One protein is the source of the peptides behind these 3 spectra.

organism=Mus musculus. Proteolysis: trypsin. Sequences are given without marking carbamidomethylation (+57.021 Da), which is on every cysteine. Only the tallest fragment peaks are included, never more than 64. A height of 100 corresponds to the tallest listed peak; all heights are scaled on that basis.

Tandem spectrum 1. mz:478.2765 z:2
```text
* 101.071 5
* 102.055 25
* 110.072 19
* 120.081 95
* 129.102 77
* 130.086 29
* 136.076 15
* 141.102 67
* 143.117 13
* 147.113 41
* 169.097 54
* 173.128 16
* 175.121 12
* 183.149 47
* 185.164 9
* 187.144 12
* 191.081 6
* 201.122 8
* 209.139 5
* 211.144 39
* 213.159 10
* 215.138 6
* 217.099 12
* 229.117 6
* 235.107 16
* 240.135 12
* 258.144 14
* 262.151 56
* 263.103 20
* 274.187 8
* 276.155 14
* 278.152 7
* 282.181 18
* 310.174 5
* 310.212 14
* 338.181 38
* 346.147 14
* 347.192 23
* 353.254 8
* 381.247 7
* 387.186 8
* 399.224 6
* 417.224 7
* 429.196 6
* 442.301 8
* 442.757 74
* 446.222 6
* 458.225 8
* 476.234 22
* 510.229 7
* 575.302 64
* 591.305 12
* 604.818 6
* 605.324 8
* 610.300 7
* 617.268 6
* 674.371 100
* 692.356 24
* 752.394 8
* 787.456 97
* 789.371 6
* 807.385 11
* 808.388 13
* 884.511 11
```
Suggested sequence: APLVVEAEK (0.99)
Ions assigned:
```text
* 101.071 5 "?"
* 102.055 25 "immonium E"
* 110.072 19 "?"
* 120.081 95 "?"
* 129.102 77 "y(1)-H2O"
* 130.086 29 "y(1)-NH3"
* 136.076 15 "?"
* 141.102 67 "a(2)"
* 143.117 13 "?"
* 147.113 41 "y(1)"
* 169.097 54 "b(2)"
* 173.128 16 "?"
* 175.121 12 "?"
* 183.149 47 "internal PL-CO"
* 185.164 9 "internal LV-CO"
* 187.144 12 "?"
* 191.081 6 "?"
* 201.122 8 "internal VE-CO"
* 209.139 5 "?"
* 211.144 39 "internal PL"
* 213.159 10 "internal LV"
* 215.138 6 "?"
* 217.099 12 "?"
* 229.117 6 "internal VE"
* 235.107 16 "?"
* 240.135 12 "?"
* 258.144 14 "y(2)-H2O"
* 262.151 56 "?"
* 263.103 20 "?"
* 274.187 8 "?"
* 276.155 14 "y(2)"
* 278.152 7 "?"
* 282.181 18 "b(3)"
* 310.174 5 "?"
* 310.212 14 "internal PLV"
* 338.181 38 "?"
* 346.147 14 "?"
* 347.192 23 "y(3)"
* 353.254 8 "a(4)"
* 381.247 7 "b(4)"
* 387.186 8 "?"
* 399.224 6 "internal VVEA"
* 417.224 7 "?"
* 429.196 6 "internal VEAE"
* 442.301 8 "?"
* 442.757 74 "y(8)++"
* 446.222 6 "?"
* 458.225 8 "y(4)-H2O"
* 476.234 22 "y(4)"
* 510.229 7 "?"
* 575.302 64 "y(5)"
* 591.305 12 "?"
* 604.818 6 "?"
* 605.324 8 "?"
* 610.300 7 "?"
* 617.268 6 "?"
* 674.371 100 "y(6)"
* 692.356 24 "?"
* 752.394 8 "?"
* 787.456 97 "y(7)"
* 789.371 6 "?"
* 807.385 11 "?"
* 808.388 13 "?"
* 884.511 11 "y(8)"
```

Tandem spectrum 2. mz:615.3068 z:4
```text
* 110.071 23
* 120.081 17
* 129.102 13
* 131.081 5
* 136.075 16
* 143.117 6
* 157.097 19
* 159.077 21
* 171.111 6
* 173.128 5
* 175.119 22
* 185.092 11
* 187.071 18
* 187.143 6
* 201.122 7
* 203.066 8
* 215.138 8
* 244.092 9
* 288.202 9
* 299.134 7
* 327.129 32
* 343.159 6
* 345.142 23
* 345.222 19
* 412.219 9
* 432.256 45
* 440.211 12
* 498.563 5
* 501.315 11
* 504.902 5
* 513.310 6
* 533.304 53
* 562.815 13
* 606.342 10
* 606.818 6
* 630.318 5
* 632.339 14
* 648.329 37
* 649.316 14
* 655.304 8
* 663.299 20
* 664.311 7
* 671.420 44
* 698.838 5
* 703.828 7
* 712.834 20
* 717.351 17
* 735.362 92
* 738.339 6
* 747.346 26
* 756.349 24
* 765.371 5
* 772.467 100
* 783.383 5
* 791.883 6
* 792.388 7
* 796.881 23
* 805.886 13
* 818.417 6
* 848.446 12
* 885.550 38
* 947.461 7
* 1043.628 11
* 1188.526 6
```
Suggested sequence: SPGTYM[Oxidation]DGLLHHVSVISDTSGLR (0.99)
Ions assigned:
```text
* 110.071 23 "immonium H"
* 120.081 17 "?"
* 129.102 13 "?"
* 131.081 5 "internal GT-CO"
* 136.075 16 "immonium Y"
* 143.117 6 "internal GL-CO"
* 157.097 19 "a(2)"
* 159.077 21 "internal GT"
* 171.111 6 "internal GL"
* 173.128 5 "internal IS-CO"
* 175.119 22 "y(1)"
* 185.092 11 "b(2)"
* 187.071 18 "?"
* 187.143 6 "?"
* 201.122 7 "internal IS"
* 203.066 8 "internal SD"
* 215.138 8 "?"
* 244.092 9 "?"
* 288.202 9 "y(2)"
* 299.134 7 "?"
* 327.129 32 "?"
* 343.159 6 "b(4)"
* 345.142 23 "?"
* 345.222 19 "y(3)"
* 412.219 9 "?"
* 432.256 45 "y(4)"
* 440.211 12 "?"
* 498.563 5 "?"
* 501.315 11 "?"
* 504.902 5 "?"
* 513.310 6 "?"
* 533.304 53 "y(5)"
* 562.815 13 "?"
* 606.342 10 "?"
* 606.818 6 "?"
* 630.318 5 "y(6)-H2O"
* 632.339 14 "?"
* 648.329 37 "y(6)"
* 649.316 14 "?"
* 655.304 8 "?"
* 663.299 20 "b(12)++"
* 664.311 7 "?"
* 671.420 44 "?"
* 698.838 5 "?"
* 703.828 7 "b(13)-H2O++"
* 712.834 20 "b(13)++"
* 717.351 17 "y(7)-H2O"
* 735.362 92 "y(7)"
* 738.339 6 "?"
* 747.346 26 "b(14)-H2O++"
* 756.349 24 "b(14)++"
* 765.371 5 "?"
* 772.467 100 "?"
* 783.383 5 "?"
* 791.883 6 "?"
* 792.388 7 "?"
* 796.881 23 "b(15)-H2O++"
* 805.886 13 "b(15)++"
* 818.417 6 "?"
* 848.446 12 "y(8)"
* 885.550 38 "?"
* 947.461 7 "?"
* 1043.628 11 "?"
* 1188.526 6 "b(11)"
```
Likely co-fragmented peptide: DAGTITGLNVLR [z=2] - 187.071 b(2); 244.092 b(3); 345.142 b(4); 501.315 y(4); 671.420 y(6); 772.467 y(7); 885.550 y(8)

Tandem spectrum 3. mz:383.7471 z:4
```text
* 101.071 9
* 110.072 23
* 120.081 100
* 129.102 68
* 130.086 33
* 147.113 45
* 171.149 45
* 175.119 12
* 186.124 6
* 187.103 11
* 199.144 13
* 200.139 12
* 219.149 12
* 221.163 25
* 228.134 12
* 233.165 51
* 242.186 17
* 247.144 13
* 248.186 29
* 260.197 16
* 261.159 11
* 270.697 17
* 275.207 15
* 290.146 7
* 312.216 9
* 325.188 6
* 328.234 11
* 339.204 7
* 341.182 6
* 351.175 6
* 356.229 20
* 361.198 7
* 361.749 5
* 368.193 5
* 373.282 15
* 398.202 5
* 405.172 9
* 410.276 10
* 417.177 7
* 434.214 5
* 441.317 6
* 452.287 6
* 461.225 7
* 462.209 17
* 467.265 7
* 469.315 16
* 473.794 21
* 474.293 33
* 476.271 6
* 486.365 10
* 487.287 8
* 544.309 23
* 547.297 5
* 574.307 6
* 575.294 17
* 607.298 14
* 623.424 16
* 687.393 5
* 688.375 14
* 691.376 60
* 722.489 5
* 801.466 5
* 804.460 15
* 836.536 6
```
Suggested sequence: IKNIVQNVHILLK (0.99)
Ions assigned:
```text
* 101.071 9 "immonium Q"
* 110.072 23 "immonium H"
* 120.081 100 "?"
* 129.102 68 "y(1)-H2O"
* 130.086 33 "y(1)-NH3"
* 147.113 45 "y(1)"
* 171.149 45 "?"
* 175.119 12 "?"
* 186.124 6 "?"
* 187.103 11 "?"
* 199.144 13 "?"
* 200.139 12 "?"
* 219.149 12 "?"
* 221.163 25 "?"
* 228.134 12 "?"
* 233.165 51 "?"
* 242.186 17 "b(2)"
* 247.144 13 "?"
* 248.186 29 "?"
* 260.197 16 "y(2)"
* 261.159 11 "?"
* 270.697 17 "?"
* 275.207 15 "?"
* 290.146 7 "?"
* 312.216 9 "y(5)++"
* 325.188 6 "?"
* 328.234 11 "a(3)"
* 339.204 7 "b(3)-NH3"
* 341.182 6 "?"
* 351.175 6 "internal NVH"
* 356.229 20 "b(3)"
* 361.198 7 "?"
* 361.749 5 "y(6)++"
* 368.193 5 "?"
* 373.282 15 "y(3)"
* 398.202 5 "?"
* 405.172 9 "?"
* 410.276 10 "?"
* 417.177 7 "?"
* 434.214 5 "?"
* 441.317 6 "a(4)"
* 452.287 6 "b(4)-NH3"
* 461.225 7 "?"
* 462.209 17 "?"
* 467.265 7 "?"
* 469.315 16 "b(4)"
* 473.794 21 "?"
* 474.293 33 "?"
* 476.271 6 "?"
* 486.365 10 "y(4)"
* 487.287 8 "?"
* 544.309 23 "?"
* 547.297 5 "?"
* 574.307 6 "?"
* 575.294 17 "?"
* 607.298 14 "?"
* 623.424 16 "y(5)"
* 687.393 5 "?"
* 688.375 14 "?"
* 691.376 60 "?"
* 722.489 5 "y(6)"
* 801.466 5 "?"
* 804.460 15 "?"
* 836.536 6 "y(7)"
```
Likely co-fragmented peptide: VVFIFGPDKK [z=3] - 199.144 b(2); 275.207 y(2); 487.287 y(4); 544.309 y(5); 691.376 y(6); 804.460 y(7)

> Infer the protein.
Laminin subunit alpha-3 (Lama3, Q61789).